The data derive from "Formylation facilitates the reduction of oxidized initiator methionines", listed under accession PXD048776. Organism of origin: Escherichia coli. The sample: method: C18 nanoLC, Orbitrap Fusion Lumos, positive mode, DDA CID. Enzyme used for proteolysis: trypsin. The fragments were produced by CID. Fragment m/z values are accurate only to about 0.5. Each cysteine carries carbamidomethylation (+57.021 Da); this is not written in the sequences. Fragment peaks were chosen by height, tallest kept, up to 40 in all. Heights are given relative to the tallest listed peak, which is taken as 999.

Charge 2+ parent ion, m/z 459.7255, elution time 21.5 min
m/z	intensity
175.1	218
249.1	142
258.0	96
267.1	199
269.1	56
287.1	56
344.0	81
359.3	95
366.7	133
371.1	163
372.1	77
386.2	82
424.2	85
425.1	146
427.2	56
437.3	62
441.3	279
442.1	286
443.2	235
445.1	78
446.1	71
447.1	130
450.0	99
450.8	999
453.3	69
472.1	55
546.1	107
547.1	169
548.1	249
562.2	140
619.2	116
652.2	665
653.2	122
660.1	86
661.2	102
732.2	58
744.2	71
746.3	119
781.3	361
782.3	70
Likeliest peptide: HESNYLR
Certainty: 90%
Modifications: none
Elemental formula: C39H59N13O13
Theoretical neutral mass: 917.4355 Da
Error: +1.0 ppm
Intensity explained: 45%
Bonds covered: 3 of 6
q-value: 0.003
Protein: Sulfite reductase [NADPH] hemoprotein beta-component (cysI, P17846)
Position in protein: 23-29
Species: Escherichia coli
Order taken from the database: S3-L6
Fragment ions: 175.1: y1, 249.1: b2-18, 267.1: b2, 450.0: b4-18, 450.8: p-18(2+), 652.2: y5, 653.2: y5 iso1, 744.2: b6, 781.3: y6, 782.3: y6 iso1